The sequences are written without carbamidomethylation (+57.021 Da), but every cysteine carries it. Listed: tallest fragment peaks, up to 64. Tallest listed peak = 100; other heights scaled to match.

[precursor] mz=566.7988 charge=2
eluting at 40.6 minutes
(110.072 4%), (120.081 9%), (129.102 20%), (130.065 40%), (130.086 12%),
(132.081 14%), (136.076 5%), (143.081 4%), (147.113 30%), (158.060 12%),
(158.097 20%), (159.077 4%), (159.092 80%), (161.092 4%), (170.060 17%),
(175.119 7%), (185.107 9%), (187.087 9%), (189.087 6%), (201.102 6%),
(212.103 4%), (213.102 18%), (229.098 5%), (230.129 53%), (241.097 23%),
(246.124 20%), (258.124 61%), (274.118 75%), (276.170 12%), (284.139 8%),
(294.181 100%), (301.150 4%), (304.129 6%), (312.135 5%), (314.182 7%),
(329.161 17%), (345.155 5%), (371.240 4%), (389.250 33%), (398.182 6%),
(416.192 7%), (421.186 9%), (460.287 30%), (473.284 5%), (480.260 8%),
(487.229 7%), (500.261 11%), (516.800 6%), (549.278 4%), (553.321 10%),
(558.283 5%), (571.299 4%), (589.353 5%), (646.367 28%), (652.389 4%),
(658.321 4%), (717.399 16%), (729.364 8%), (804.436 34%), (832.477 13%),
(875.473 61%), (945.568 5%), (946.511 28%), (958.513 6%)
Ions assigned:
147.113  y1 +K
389.250  y2 +K(gg)
460.287  y3 +A
646.367  y4 +W
717.399  y5 +A
804.436  y6 +S
875.473  y7 +A
946.511  y8 +A
258.124  b2 +WA
329.161  b3 +A
416.192  b4 +S
487.229  b5 +A
129.102  y1-H2O
130.086  y1-NH3
371.240  y2-H2O
398.182  b4-H2O
230.129  a2
558.283  prec-NH3²⁺
143.081  int(AA)
159.077  int(AS)
301.150  int(AASA)
314.182  int(AK(gg))
345.155  int(SAW)
500.261  int(WAK(gg))
571.299  int(AWAK(gg))
159.092  immonium W
Peptide call: WAASAWAK(gg)K (0.99)
PTMs: a diglycine remnant of ubiquitin on K8; Calculated monoisotopic mass: 1131.5825 Da; Precursor mass error: +0.5 ppm; Intensity explained: 52%; Bond coverage: 8 of 8; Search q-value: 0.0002; Protein's organism: Phaffia rhodozyma

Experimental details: Sample: Phaffia rhodozyma. Conditions of this sample: strain: CBS 6938; genotype: wild type; material: cells; time: 12 h culture; extract: K-ε-GG ubiquitin remnant peptide enrichment. Protease for the digest: trypsin. Acquisition details: instrument Q Exactive HF-X, fragmentation HCD.